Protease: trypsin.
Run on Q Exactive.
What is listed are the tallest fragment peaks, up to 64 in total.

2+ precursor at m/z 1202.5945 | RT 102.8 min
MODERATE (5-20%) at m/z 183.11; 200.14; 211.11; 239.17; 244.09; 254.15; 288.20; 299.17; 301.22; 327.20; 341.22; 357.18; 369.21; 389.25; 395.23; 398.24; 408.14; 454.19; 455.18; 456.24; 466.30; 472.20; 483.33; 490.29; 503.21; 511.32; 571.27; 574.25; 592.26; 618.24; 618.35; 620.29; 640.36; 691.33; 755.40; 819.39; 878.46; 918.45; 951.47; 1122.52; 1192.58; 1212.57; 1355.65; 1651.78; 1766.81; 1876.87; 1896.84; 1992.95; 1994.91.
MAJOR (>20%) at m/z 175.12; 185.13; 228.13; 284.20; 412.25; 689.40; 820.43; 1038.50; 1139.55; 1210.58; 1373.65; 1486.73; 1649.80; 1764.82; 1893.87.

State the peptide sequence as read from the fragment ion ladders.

Precursor m/z = 1202.5945, charge = 2+, neutral mass = 2403.174 Da.

With water plus a proton (19.018) as the starting point, the y ladder from the C-terminus reads:
y1 175.12: +156.10 = R
y2 288.20: +113.08 = L/I
y3 389.25: +101.05 = T
y4 490.29: +101.04 = T
y5 618.35: +128.06 = Q
y6 689.40: +71.05 = A
y7 820.43: +131.03 = M
y8 951.47: +131.04 = M
y9 1038.50: +87.03 = S
y10 1139.55: +101.05 = T
y11 1210.58: +71.03 = A
y12 1373.65: +163.07 = Y
y13 1486.73: +113.08 = L/I
y14 1649.80: +163.07 = Y
y15 1764.82: +115.02 = D
y16 1893.87: +129.05 = E
y17 1992.95: +99.08 = V
Delta (MH+ - last y): 411.23 = a gap, not read here

b series, reading in from the N-terminus, initial value a proton (1.007):
b2 185.13: +184.12 = possibly A + L/I (order not shown)
b3 284.20: +99.07 = V
b4 412.25: +128.05 = Q
b5 511.32: +99.07 = V
b6 640.36: +129.04 = E
b7 755.40: +115.04 = D
b8 918.45: +163.05 = Y

Partial sequence: (184.12 Da)VQVEDYLYATSMMAQTTLR. I and L are not distinguished.

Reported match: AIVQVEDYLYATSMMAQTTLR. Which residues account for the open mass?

The gap of 184.12 is AI, calculated 184.121.
Whole peptide: calculated 2403.181 Da, measured 2403.174.

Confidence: 0.99
Fragment assignments:
y_1: 175.12
b_2: 185.13
internal VQ-CO: 200.14
internal VQ: 228.13
b_3: 284.20
y_2: 288.20
internal VQV: 327.20
internal IVQ: 341.22
internal QVE: 357.18
y_3: 389.25
b_4-NH3: 395.23
internal EDY: 408.14
b_4: 412.25
internal VQVE: 456.24
internal QVED: 472.20
a_5: 483.33
y_4: 490.29
b_5: 511.32
y_5: 618.35
b_6: 640.36
y_6: 689.40
b_7: 755.40
y_7: 820.43
b_8: 918.45
y_8: 951.47
y_9: 1038.50
y_10-NH3: 1122.52
y_10: 1139.55
y_11-H2O: 1192.58
y_11: 1210.58
y_12-H2O: 1355.65
y_12: 1373.65
y_13: 1486.73
y_14: 1649.80
y_15: 1764.82
y_16: 1893.87
y_17: 1992.95